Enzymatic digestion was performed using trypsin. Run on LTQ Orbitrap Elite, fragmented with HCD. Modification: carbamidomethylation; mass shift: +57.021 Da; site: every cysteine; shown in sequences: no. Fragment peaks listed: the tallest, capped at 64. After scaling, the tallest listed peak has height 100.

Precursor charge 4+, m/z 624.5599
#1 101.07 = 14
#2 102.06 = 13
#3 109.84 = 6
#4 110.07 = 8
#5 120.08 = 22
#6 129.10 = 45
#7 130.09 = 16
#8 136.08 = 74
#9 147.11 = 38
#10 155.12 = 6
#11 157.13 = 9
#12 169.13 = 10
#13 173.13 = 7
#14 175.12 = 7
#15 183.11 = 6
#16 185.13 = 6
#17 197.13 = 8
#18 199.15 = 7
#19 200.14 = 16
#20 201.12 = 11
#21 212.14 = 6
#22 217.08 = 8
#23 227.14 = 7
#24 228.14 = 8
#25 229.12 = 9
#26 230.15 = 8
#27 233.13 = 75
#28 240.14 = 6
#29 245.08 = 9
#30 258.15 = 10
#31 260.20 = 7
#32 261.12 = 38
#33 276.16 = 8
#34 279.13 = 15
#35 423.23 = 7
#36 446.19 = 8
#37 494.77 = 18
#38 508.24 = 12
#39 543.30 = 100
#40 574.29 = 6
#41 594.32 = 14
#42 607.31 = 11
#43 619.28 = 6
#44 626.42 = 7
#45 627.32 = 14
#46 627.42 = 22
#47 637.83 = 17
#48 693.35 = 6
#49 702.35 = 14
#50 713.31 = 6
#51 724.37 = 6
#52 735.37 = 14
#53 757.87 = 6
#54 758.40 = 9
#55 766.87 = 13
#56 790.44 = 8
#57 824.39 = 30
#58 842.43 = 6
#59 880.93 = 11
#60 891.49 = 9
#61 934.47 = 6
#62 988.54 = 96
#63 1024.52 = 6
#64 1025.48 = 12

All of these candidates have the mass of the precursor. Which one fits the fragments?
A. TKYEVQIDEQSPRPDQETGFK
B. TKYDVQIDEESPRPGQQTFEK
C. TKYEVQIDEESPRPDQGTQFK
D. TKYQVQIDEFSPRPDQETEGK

B
Matched b and y ions: 3 for A, 14 for B, 2 for C and 2 for D.

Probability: 99%
Identified fragments:
101.07 immonium Q
102.06 immonium E
120.08 immonium F
129.10 y1-H2O
130.09 y1-NH3
136.08 immonium Y
147.11 y1
212.14 b2-H2O
230.15 b2
258.15 y2-H2O
276.16 y2
423.23 y3
508.24 b4
594.32 y10²⁺
607.31 b5
637.83 y11²⁺
693.35 y12-H2O²⁺
702.35 y12²⁺
735.37 b6
757.87 y13-H2O²⁺
766.87 y13²⁺
824.39 y14²⁺
880.93 y15²⁺
934.47 y8